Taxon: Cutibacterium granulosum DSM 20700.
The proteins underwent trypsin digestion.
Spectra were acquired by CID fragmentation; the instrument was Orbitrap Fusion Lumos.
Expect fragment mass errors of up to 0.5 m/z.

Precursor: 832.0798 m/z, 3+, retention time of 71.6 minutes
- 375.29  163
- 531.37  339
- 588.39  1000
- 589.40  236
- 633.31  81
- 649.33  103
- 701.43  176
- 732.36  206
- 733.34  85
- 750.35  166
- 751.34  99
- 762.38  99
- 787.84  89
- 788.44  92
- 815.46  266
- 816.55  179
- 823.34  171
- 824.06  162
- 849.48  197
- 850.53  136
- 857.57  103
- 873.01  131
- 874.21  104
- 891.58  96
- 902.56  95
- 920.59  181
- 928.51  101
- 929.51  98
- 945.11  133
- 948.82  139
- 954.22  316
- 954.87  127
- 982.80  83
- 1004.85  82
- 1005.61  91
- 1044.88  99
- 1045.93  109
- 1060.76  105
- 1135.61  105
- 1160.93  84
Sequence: ETGAEYVVAGDNSC(+57.02)LLNIGGVLSR
Confidence in the match: highly likely, 90%
Formula: C105H172N30O38S; Share of listed intensity explained: 75%; Backbone bonds with an ion: 10 of 23; Residues whose order the peaks leave open: E1-V7, G10-L15, G20-V21, L22-S23
Assignments: 588.39 -> y6, 531.37 -> y5, 954.22 -> b18++, 815.46 -> y8, 589.40 -> y6 isotope, 732.36 -> b7-H2O, 849.48 -> b8, 920.59 -> b9, 816.55 -> y8 isotope, 701.43 -> y7, 823.34 -> y16++, 750.35 -> b7, 375.29 -> y3, 850.53 -> b8 isotope, 945.11 -> b18-H2O++, 873.01 -> y17++, 1060.76 -> b21++, 928.51 -> y9, 751.34 -> b7 isotope, 902.56 -> b9-H2O, 787.84 -> y15++, 733.34 -> b7-H2O isotope, 1160.93 -> b23++, 982.80 -> b19++, 633.31 -> b6-H2O